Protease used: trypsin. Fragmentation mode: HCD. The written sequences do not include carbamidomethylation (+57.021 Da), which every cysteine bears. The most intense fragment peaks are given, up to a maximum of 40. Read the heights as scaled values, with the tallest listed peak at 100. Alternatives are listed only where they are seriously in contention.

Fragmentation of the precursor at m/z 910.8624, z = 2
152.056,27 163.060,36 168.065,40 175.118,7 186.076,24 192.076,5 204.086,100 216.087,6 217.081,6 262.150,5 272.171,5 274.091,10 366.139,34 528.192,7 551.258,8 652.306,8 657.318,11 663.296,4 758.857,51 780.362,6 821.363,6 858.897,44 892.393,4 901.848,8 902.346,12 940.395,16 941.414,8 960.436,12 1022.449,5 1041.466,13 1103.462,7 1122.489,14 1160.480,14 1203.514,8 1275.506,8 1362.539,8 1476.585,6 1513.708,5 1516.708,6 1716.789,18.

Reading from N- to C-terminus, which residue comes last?
R, arginine.

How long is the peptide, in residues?
16 residues in total.

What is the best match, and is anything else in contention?
TDQNSDGYCQTGTMSR 0.99

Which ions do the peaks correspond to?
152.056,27 [none] 163.060,36 [none] 168.065,40 [none] 175.118,7 [y1] 186.076,24 [none] 192.076,5 [none] 204.086,100 [none] 216.087,6 [none] 217.081,6 [b2] 262.150,5 [y2] 272.171,5 [none] 274.091,10 [none] 366.139,34 [none] 528.192,7 [none] 551.258,8 [y5] 652.306,8 [y6] 657.318,11 [none] 663.296,4 [none] 758.857,51 [none] 780.362,6 [y7] 821.363,6 [none] 858.897,44 [none] 892.393,4 [none] 901.848,8 [p-18^2+] 902.346,12 [p-17^2+] 940.395,16 [y8] 941.414,8 [none] 960.436,12 [none] 1022.449,5 [none] 1041.466,13 [none] 1103.462,7 [y9] 1122.489,14 [none] 1160.480,14 [y10] 1203.514,8 [none] 1275.506,8 [y11] 1362.539,8 [y12] 1476.585,6 [y13] 1513.708,5 [none] 1516.708,6 [none] 1716.789,18 [none].

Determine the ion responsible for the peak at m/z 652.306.
The ion observed at m/z 652.306 is y6. It represents the last 6 residues (TGTMSR), charge 1+.

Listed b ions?
b2.

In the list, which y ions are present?
y1, y2, y5, y6, y7, y8, y9, y10, y11, y12 and y13.